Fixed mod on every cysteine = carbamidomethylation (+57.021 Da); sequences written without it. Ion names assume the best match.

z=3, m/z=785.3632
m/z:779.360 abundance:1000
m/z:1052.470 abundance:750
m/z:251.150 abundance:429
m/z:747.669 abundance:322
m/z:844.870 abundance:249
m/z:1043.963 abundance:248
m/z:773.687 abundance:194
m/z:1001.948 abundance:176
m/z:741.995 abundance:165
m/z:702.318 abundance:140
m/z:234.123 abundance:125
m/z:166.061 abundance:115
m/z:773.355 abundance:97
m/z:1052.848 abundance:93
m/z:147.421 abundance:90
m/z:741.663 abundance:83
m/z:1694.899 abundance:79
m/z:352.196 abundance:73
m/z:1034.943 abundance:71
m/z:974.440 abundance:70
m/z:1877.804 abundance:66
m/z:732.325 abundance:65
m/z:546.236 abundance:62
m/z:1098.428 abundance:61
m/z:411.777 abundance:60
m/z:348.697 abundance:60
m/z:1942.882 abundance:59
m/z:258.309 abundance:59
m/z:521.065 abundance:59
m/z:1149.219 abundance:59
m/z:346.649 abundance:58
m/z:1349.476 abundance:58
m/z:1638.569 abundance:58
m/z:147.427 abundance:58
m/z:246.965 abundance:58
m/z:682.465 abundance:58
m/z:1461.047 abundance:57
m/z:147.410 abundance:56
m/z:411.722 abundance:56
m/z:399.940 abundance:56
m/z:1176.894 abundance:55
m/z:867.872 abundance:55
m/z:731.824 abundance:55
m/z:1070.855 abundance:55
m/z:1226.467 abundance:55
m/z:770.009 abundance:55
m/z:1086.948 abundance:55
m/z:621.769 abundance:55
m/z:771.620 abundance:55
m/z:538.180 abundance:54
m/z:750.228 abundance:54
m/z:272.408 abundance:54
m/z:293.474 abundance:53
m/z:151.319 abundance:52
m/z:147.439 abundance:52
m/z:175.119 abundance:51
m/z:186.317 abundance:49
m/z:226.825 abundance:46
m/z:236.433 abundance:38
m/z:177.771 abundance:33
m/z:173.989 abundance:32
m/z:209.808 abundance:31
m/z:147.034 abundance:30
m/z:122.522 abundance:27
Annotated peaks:
| m/z | ion |
|---|---|
| 175.119 | y1 |
| 844.870 | y13²⁺ |
| 1001.948 | y16²⁺ |
| 1052.470 | y17²⁺ |
| 747.669 | y18³⁺ |
| 251.150 | b2 |
| 352.196 | b3 |
| 1043.963 | y17-NH3²⁺ |
| 779.360 | p-H2O³⁺ |
Assignment: IHTGEKPYQCNQCNKSFSR
ID confidence: 60%

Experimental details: The sample: run type: standard. Fragmentation: HCD. Origin: chemical peptide synthesis.